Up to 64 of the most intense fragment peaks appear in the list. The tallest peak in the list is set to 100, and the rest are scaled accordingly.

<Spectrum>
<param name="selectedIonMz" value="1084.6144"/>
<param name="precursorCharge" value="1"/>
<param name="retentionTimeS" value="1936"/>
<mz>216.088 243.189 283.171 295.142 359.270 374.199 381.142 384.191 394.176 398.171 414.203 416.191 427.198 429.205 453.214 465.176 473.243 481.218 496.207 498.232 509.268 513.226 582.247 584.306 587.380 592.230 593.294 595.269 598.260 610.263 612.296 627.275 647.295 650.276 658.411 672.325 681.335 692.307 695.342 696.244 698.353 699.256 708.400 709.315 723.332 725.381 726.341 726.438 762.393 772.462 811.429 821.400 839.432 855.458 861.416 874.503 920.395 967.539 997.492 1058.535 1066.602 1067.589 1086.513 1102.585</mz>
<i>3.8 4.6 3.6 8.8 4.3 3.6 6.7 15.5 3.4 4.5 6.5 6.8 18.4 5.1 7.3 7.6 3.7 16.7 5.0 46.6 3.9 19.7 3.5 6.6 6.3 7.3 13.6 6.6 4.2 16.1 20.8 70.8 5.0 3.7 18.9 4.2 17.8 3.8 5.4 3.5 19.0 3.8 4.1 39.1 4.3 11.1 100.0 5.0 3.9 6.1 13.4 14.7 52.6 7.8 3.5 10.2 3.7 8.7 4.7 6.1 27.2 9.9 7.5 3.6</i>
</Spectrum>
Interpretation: NPTNAEVLKV [near certain, 99%]
Modified residues: none
Molecular formula: C47H81N13O16
Intensity explained: 69%
Backbone bonds with an ion: 7 of 9
Precursor neutral mass: 1083.607 Da
Fragment ions: {"y3": 359.27, "int(PTNA)": 384.19, "int(NAEV)": 414.20, "b4": 427.20, "b5-NH3": 481.22, "b5": 498.23, "int(PTNAE)": 513.23, "y5": 587.38, "b6-NH3": 610.26, "int(PTNAEV)": 612.30, "b6": 627.28, "y6": 658.41, "a7": 698.35, "b7-NH3": 709.32, "b7": 726.34, "y7": 772.46, "a8": 811.43, "b8-H2O": 821.40, "b8": 839.43, "b9": 967.54, "prec-H2O": 1066.60, "prec-NH3": 1067.59}

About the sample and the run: In terms of species, the sample is from Homo sapiens. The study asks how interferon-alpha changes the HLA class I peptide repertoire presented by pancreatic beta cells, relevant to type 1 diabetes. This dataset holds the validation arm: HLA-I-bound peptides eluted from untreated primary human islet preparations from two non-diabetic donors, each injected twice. The sample: material: pancreatic islets; clinical group: non-diabetic donor; treatment: none (untreated); extract: HLA class I-bound peptides (W6/32 immunoprecipitation). No protease was added before measurement. For these measurements the instrument was timsTOF SCP.